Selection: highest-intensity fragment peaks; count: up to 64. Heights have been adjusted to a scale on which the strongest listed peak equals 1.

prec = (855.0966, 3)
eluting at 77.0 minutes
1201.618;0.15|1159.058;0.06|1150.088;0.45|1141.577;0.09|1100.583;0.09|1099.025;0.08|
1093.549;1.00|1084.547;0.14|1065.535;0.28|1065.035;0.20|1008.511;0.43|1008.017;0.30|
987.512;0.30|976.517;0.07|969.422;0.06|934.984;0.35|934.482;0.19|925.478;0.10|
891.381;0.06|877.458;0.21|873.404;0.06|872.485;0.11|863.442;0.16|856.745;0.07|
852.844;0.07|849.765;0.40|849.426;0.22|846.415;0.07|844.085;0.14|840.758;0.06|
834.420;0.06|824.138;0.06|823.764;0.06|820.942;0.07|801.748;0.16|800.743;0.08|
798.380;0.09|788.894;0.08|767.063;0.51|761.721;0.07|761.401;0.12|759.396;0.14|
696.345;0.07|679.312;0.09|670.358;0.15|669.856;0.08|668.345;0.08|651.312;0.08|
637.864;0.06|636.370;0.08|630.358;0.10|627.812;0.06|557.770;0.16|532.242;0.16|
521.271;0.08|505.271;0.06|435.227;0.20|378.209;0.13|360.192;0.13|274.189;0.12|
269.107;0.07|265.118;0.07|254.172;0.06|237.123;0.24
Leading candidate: YTLGNFNNSTLHTLDIDNLELR [0.99]
PTMs: none | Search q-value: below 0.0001 | Observed mass: 2562.268 Da | Stretches of unproven order: N8-L11, H12-T13, D17-R22
Ion assignments: 237.12: a2; 265.12: b2; 360.19: b3-H2O; 378.21: b3; 435.23: b4; 532.24: b5-NH3; 668.35: a6; 669.86: y11++; 679.31: b6-NH3; 696.35: b6; 759.40: y6; 767.06: y20+++; 788.89: b14++; 800.74: y21+++; 846.42: b15++; 849.43: parent-NH3+++; 849.77: parent-NH3+++ isotope; 872.49: y7; 877.46: y15++; 925.48: y16-H2O++; 934.48: y16++; 934.98: y16++ isotope; 987.51: y8; 1008.02: y17++; 1008.51: y17++ isotope; 1065.04: y18++; 1065.54: y18++ isotope; 1084.55: y19-H2O++; 1093.55: y19++; 1100.58: y9; 1141.58: y20-NH3++; 1150.09: y20++

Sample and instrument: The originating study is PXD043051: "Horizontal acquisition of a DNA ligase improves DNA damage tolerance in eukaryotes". In terms of species, the sample is from Adineta vaga. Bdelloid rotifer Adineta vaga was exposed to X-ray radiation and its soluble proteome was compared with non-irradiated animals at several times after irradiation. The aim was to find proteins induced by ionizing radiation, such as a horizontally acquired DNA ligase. Enzyme used for proteolysis: trypsin. Spectra were acquired on timsTOF Pro.